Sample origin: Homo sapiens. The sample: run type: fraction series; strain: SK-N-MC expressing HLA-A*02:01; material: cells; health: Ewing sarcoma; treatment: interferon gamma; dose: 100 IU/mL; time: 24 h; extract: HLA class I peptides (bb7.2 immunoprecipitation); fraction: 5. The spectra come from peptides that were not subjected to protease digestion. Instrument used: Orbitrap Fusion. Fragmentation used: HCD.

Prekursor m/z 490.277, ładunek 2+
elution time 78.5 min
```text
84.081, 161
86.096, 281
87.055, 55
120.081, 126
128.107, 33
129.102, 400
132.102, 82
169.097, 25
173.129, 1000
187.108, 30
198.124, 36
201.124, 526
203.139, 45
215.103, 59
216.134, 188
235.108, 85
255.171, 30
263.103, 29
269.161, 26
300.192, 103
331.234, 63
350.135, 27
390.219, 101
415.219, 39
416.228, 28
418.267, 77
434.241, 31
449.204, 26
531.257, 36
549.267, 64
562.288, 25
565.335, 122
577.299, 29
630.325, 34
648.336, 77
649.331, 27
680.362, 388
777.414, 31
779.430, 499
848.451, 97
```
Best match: SLVDFSKAL
Estimated confidence: secure, 99%
Theoretical neutral mass: 978.5386 Da
Matched intensity: 83%
Backbone bonds with an ion: 7 of 8
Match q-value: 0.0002
Protein match: Hydroxyacyl-coenzyme A dehydrogenase, mitochondrial (HADH, Q16836)
Neutral mass: 978.539 Da
Residues whose order the peaks leave open: S1-L2
Interpreted peaks: 84.081 is imm K-NH3, 86.096 is imm L/I, 120.081 is imm F, 132.102 is y_1, 173.129 is a_2, 187.108 is internal-VD-CO, 198.124 is internal-SK-H2O, 201.124 is b_2, 203.139 is y_2, 215.103 is internal-VD, 216.134 is internal-SK, 235.108 is internal-FS, 263.103 is internal-DF, 300.192 is b_3, 331.234 is y_3, 350.135 is internal-DFS, 390.219 is y_7^2, 415.219 is b_4, 418.267 is y_4, 434.241 is internal-FSKA, 449.204 is internal-VDFS, 562.288 is b_5, 565.335 is y_5, 680.362 is y_6, 777.414 is b_7, 779.430 is y_7, 848.451 is b_8